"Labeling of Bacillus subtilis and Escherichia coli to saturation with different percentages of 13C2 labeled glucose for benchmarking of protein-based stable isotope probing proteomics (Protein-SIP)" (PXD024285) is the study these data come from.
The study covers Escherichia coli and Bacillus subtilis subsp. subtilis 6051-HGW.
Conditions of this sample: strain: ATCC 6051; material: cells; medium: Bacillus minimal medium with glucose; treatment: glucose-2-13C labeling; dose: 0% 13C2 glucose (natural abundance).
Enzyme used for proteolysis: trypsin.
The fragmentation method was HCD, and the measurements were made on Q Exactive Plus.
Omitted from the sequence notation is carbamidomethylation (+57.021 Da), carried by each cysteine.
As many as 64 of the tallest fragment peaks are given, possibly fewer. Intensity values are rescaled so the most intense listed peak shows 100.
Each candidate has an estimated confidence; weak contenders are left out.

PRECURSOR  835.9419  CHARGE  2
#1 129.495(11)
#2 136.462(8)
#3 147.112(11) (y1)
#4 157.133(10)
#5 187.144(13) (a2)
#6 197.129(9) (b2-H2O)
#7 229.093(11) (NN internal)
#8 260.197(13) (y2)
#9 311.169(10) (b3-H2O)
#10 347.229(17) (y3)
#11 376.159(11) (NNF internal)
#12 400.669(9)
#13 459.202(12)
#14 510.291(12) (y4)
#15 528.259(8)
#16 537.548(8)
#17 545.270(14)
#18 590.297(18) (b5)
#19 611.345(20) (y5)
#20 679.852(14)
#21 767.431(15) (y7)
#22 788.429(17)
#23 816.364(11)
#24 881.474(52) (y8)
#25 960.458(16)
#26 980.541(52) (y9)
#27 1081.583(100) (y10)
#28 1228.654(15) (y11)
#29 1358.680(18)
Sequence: LTNNFTVNGVTYSIK - almost certain
Theoretical neutral mass: 1669.8675 Da
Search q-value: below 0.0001
From protein: Flagellar hook-associated protein 2 (fliD, P39738)
Location: 240-254
Protein's organism: Bacillus subtilis
Measured neutral mass: 1669.869 Da